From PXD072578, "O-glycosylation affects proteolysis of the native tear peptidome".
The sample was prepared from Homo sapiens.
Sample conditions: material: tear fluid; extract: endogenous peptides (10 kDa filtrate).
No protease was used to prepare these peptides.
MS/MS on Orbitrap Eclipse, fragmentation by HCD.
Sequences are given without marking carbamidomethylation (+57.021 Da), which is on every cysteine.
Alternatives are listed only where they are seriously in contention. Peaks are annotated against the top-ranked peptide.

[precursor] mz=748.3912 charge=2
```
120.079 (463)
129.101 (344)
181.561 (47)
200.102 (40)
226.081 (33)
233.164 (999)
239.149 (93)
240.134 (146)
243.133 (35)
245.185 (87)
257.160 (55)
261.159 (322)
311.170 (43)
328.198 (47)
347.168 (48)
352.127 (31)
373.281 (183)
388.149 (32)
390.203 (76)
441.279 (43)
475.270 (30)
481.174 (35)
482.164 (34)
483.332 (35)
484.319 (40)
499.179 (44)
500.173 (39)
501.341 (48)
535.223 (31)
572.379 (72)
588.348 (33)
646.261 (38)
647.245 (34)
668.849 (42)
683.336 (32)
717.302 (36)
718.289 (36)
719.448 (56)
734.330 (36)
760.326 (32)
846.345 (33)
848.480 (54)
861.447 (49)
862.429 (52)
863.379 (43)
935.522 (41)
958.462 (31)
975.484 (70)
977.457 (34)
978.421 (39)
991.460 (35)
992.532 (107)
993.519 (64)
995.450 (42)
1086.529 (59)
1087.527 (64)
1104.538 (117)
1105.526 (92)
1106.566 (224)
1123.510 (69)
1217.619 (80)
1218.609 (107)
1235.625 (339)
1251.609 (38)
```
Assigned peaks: 245.19 (y2 +LL) | 373.28 (y3 +K) | 501.34 (y4 +Q) | 572.38 (y5 +A) | 719.45 (y6 +F) | 848.48 (y7 +E) | 935.52 (y8 +S) | 992.53 (y9 +G) | 1235.63 (y11 +EN) | 261.16 (b2 +FI) | 390.20 (b3 +E) | 995.45 (b9) | 1123.51 (b10 +Q) | 1251.61 (b11 +K) | 483.33 (y4-H2O) | 484.32 (y4-NH3) | 1217.62 (y11-H2O) | 1218.61 (y11-NH3) | 760.33 (b7-NH3) | 978.42 (b9-NH3) | 233.16 (a2) | 200.10 (AQ internal) | 243.13 (IE internal) | 257.16 (QK internal) | 328.20 (AQK internal) | 388.15 (ENGS internal) | 475.27 (FAQK internal) | 120.08 (F immonium)
Interpretation: FIENGSEFAQKLL (0.99)
Modified residues: none
Molecular formula: C69H106N16O21
Explained intensity: 61%
Cleavages seen: 10 of 12
Protein's organism: Homo sapiens
Observed mass: 1494.768 Da